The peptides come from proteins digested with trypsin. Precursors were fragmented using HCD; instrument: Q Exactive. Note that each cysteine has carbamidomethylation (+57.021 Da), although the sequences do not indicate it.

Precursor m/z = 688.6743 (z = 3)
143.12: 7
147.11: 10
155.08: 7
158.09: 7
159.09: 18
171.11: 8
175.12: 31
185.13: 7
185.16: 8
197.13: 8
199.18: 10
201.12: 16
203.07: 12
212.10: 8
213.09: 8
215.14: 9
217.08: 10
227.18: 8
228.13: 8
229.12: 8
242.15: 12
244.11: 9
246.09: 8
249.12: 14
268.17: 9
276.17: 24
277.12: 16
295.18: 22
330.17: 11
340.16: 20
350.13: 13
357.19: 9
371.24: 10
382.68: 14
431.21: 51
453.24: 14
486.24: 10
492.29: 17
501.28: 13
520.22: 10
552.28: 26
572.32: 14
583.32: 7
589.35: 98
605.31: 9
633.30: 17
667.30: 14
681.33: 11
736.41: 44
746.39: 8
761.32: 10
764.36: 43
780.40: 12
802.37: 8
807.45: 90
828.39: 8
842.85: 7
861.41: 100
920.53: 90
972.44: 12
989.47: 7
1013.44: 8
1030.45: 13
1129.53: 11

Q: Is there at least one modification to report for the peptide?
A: No, none to report.

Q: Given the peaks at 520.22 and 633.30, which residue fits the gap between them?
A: Subtraction gives 113.08, which matches the residue mass of leucine or isoleucine (L/I) (113.08).

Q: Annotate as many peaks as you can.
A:
y1 175.12
y2 276.17
y4 552.28
y5 667.30
y6 764.36
y6 2+ 382.68
y7 861.41
y7 2+ 431.21
y8 989.47
b2 277.12
b4 520.22
b5 633.30
b6 746.39
y1-NH3 158.09
y8-NH3 972.44
y8-H2O 2+ 486.24
a2 249.12
a5 605.31
internal ITD 330.17
internal WGL 357.19
immonium W 159.09

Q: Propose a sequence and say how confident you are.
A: FEWGLITDIQPPDFETR
Conf.: confident

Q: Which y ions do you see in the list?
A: y1, y2, y4, y5, y6, y7 and y8.

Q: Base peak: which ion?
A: Assignment for m/z 861.41: y7, i.e. the last 7 residues (PPDFETR), charge 1+.

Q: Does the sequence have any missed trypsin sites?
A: Missed cleavages: none.